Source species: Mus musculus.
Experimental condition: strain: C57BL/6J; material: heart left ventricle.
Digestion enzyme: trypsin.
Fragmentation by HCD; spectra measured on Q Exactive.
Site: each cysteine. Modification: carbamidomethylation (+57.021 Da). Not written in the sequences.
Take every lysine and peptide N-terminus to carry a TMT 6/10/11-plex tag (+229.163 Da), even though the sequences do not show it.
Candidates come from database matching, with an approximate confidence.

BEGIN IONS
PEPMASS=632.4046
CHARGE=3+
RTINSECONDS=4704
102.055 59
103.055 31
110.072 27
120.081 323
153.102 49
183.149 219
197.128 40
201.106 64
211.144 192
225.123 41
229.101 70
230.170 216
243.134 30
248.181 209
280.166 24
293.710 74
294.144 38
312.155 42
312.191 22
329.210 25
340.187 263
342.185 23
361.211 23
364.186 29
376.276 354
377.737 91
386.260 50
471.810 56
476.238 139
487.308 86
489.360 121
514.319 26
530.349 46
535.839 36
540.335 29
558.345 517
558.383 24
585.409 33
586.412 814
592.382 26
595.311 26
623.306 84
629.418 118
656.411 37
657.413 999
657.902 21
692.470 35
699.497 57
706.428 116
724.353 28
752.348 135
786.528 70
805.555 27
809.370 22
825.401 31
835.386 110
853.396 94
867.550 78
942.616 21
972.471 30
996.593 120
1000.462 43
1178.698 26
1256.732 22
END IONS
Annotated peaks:
  376.276 y1+ +K
  489.360 y2+ +L
  586.412 y3+ +P
  293.710 y3++
  699.497 y4+ +L
  786.528 y5+ +S
  386.260 b2+ +GV
  487.308 b3+ +T
  558.345 b4+ +A
  657.413 b5+ +V
  867.550 b7+ +PL
  996.593 b8+ +E
  540.335 b4-H2O+
  1178.698 b10-H2O+
  530.349 a4+
  629.418 a5+
  183.149 internal PL-CO
  197.128 internal VP
  211.144 internal PL
  225.123 internal LE-H2O
  243.134 internal LE
  340.187 internal PLE
  102.055 imm E
  230.170 cleaved tag
Candidate: GVTAVPLEISLPLK [very high, 99%]
Chemical formula: C83[13C]8H157N17[15N]2O23
Monoisotopic mass: 1894.1909 Da
Mass error: +0.6 ppm
Intensity explained: 67%
Backbone bonds with an ion: 11 of 13
From protein: Nascent polypeptide-associated complex subunit alpha, muscle-specific form (Naca, P70670)
Position in protein: 1046-1059
Taxon: Mus musculus
Order not shown by the fragments: G1-V2, P6-L7